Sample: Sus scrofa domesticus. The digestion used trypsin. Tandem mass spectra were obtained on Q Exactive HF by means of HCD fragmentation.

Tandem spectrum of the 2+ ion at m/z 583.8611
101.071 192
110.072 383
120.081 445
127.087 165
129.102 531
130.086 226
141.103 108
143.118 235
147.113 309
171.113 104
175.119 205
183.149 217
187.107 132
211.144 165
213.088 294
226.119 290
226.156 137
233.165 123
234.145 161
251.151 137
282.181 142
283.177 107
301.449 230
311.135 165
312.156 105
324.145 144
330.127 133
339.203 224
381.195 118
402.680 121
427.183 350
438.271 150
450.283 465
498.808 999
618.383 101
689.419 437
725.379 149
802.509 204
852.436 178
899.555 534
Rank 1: GLPPIALTGLSK (0.99)
Monoisotopic mass: 1165.7071 Da
Intensity explained: 46%
Bonds covered: 7 of 11
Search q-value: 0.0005
Assignments: y1-H2O+ (129.102); y1-NH3+ (130.086); a2+ (143.118); y1+ (147.113); b2+ (171.113); y2+ (234.145); internal PIA (282.181); y9++ (450.283); y10++ (498.808); y6+ (618.383); y7+ (689.419); y8+ (802.509); y9+ (899.555)